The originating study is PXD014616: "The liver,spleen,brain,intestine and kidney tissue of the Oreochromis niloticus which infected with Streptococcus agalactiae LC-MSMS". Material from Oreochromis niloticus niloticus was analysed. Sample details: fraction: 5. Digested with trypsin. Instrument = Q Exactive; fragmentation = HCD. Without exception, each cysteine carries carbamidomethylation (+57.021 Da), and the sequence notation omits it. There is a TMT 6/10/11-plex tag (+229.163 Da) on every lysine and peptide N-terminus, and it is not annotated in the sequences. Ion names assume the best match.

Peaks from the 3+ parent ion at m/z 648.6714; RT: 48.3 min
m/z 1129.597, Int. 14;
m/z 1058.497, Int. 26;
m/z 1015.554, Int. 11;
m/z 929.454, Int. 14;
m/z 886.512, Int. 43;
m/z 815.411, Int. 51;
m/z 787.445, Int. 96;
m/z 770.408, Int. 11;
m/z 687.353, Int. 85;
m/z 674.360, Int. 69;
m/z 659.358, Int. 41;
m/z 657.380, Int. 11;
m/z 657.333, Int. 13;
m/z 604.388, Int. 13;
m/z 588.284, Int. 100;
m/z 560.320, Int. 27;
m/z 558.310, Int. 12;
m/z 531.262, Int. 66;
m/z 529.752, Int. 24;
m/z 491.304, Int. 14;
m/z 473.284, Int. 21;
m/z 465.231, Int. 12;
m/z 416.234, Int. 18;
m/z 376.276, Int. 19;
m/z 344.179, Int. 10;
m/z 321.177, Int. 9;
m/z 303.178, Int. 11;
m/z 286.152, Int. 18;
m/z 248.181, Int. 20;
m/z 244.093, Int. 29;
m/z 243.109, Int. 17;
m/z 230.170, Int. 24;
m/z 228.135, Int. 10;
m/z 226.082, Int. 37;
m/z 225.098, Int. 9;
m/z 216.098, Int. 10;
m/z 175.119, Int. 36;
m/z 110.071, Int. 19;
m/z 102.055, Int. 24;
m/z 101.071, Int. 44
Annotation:
y_1 175.12
y_2 303.18
y_4 473.28
y_5 560.32
y_6 674.36
y_7 787.45
y_8 886.51
y_9 1015.55
y_10 1129.60
b_2 416.23
b_3 531.26
b_4 588.28
b_5 687.35
b_6 815.41
b_7 929.45
b_8 1058.50
y_2-17 286.15
y_6-17 657.33
a_5 659.36
internal-NE-28 216.10
internal-NE-18 226.08
internal-VQ 228.14
internal-QN 243.11
internal-NE 244.09
immonium Q 101.07
immonium E 102.06
intact tag 230.17
Putative peptide: GEN(deam)GVQNEVLNSGIQR, 99%
Chemical formula: C77[13C]4H135N24[15N]O30; Precursor mass error: +0.6 ppm; Cleavages seen: 13 of 15; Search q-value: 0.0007; Precursor neutral mass: 1942.992 Da